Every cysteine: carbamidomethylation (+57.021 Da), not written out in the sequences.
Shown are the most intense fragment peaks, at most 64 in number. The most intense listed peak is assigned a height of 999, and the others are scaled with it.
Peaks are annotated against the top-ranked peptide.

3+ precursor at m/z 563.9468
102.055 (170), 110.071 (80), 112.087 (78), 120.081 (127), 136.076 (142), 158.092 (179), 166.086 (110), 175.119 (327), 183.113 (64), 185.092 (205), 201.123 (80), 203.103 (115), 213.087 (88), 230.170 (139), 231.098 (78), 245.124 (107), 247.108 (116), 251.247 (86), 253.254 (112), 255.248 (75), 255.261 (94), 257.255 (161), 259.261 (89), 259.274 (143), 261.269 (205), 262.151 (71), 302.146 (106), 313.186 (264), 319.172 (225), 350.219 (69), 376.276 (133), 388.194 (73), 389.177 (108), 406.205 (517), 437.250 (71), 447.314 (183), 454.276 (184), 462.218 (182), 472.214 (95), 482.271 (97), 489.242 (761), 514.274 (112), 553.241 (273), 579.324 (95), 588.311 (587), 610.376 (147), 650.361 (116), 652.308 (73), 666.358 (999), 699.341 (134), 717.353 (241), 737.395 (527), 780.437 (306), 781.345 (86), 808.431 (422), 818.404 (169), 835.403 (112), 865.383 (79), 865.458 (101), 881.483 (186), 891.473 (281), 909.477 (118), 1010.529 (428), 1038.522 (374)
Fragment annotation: [(102.06, "immonium E"), (112.09, "immonium R-NH3"), (158.09, "y1-NH3"), (175.12, "y1"), (185.09, "b2"), (203.10, "TE-CO internal"), (213.09, "PD internal"), (231.10, "TE internal"), (245.12, "y2-NH3"), (262.15, "y2"), (302.15, "y3-NH3"), (319.17, "y3"), (388.19, "y4-H2O"), (389.18, "y4-NH3"), (406.21, "y4"), (437.25, "b4-NH3"), (454.28, "b4"), (482.27, "IRPD internal"), (489.24, "y5-CH4SO"), (553.24, "y5"), (579.32, "PIRPD internal"), (588.31, "y6-CH4SO"), (650.36, "PIRPDA internal"), (652.31, "y6"), (666.36, "b6"), (717.35, "y7-CH4SO"), (737.40, "b7"), (780.44, "a8"), (781.35, "y7"), (808.43, "b8"), (818.40, "y8-CH4SO"), (881.48, "a9"), (891.47, "b9-H2O"), (909.48, "b9"), (1010.53, "a10"), (1038.52, "b10")]
Suggested sequence: SPIRPDAATEVM[+15.9949]SGSR (confidence 99%)
Modified residues: oxidation on M12; Calculated mass: 1688.8152 Da; Precursor error: +2.0 ppm; Intensity explained: 72%; Cleavages seen: 12 of 15; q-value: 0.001; Residues the ladder does not order: S1-P2, I3-R4, P5-D6

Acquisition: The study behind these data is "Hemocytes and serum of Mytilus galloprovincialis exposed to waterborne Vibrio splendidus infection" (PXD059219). The sample was prepared from Mytilus galloprovincialis. Sample conditions: run type: fraction series; material: hemocytes; tmt mix: 5 control and 5 Vibrio splendidus infected pools; fraction: high pH fraction 2. Protease for the digest: trypsin. For these measurements the instrument was LTQ Orbitrap Elite.